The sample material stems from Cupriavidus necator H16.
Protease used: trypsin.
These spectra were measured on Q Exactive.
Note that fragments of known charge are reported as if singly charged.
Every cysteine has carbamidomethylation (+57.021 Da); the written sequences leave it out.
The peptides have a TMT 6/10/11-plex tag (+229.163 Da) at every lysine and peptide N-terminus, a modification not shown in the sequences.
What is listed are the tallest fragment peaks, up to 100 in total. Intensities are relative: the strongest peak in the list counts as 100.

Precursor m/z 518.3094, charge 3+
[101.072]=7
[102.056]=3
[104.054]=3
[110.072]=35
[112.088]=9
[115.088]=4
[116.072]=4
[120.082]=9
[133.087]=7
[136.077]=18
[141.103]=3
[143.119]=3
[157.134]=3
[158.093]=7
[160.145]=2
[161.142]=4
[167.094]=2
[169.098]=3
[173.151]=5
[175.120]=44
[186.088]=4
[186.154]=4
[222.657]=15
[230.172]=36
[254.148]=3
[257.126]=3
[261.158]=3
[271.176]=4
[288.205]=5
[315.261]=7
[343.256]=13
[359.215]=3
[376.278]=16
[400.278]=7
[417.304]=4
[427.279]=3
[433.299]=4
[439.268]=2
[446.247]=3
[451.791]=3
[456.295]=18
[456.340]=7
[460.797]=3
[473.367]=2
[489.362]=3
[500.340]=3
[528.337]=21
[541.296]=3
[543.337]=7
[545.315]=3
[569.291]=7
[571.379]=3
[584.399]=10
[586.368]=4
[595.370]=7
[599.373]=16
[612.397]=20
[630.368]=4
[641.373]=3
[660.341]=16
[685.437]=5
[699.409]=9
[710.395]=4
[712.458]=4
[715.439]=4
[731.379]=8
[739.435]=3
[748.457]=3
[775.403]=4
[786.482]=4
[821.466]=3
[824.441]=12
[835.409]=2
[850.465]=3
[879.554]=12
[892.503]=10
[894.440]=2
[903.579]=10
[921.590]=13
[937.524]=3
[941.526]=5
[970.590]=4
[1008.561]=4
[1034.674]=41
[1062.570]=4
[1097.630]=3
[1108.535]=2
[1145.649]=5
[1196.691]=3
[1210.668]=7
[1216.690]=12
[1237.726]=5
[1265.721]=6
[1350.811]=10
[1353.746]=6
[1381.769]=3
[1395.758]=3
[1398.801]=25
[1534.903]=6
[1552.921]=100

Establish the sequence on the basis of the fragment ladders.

For the precursor at m/z 518.3094 in charge state 3+, the neutral mass is 1551.906 Da.

y series (read from the C-terminus; start 19.018, water plus a proton):
y1 175.120: +156.102 = R
y2 288.205: +113.085 = L/I
y4 456.295: +168.090 = a mass that would fit A + P
y5 612.397: +156.102 = R
y ion 1210.668: +598.271 = residues not identified by this step
Delta (MH+ - last y): 342.25 = L/I with the terminal +229.16

Series: b; read from: N-terminus; start: a proton (1.007):
b1 343.256: +342.249 = L/I with the terminal +229.16
b2 400.278: +57.022 = G
b3 528.337: +128.059 = Q
b4 599.373: +71.036 = A
b5 712.458: +113.085 = L/I
b7 941.526: +229.068 = a mass that would fit D + N
b8 1097.630: +156.104 = R
b10 1265.721: +168.091 = a mass that would fit A + P
From the final b ion to the full peptide (MH+, water subtracted): 269.18 = a mass that would fit L/I + R

That gives LGQAL(229.068 Da)R(168.091 Da)LR; these steps do not settle the rest. I and L are not distinguished.

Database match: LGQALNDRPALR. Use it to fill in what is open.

Gap 229.068 -> ND (229.070)
Gap 168.091 -> PA (168.090)
The peptide's calculated mass is 1551.905 Da.

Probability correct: 99%
Marked peaks: y1 +R 175.120 | y2 +L 288.205 | y4 +PA 456.295 | y5 +R 612.397 | y11 1210.668 | b1 +L 343.256 | b2 +G 400.278 | b3 +Q 528.337 | b4 +A 599.373 | b5 +L 712.458 | b7 +ND 941.526 | b8 +R 1097.630 | b10 +PA 1265.721 | y1-NH3 158.093 | y2-NH3 271.176 | y4-NH3 439.268 | y5-NH3 595.370 | y6-NH3 710.395 | y7-NH3 824.441 | y8-NH3 937.524 | y9-NH3 1008.561 | a1 315.261 | a3 500.340 | a4 571.379 | a10 1237.726 | prec 1552.921 | GQA internal 257.126 | imm(Q) 101.072 | imm(R-NH3) 112.088 | cleaved tag 230.172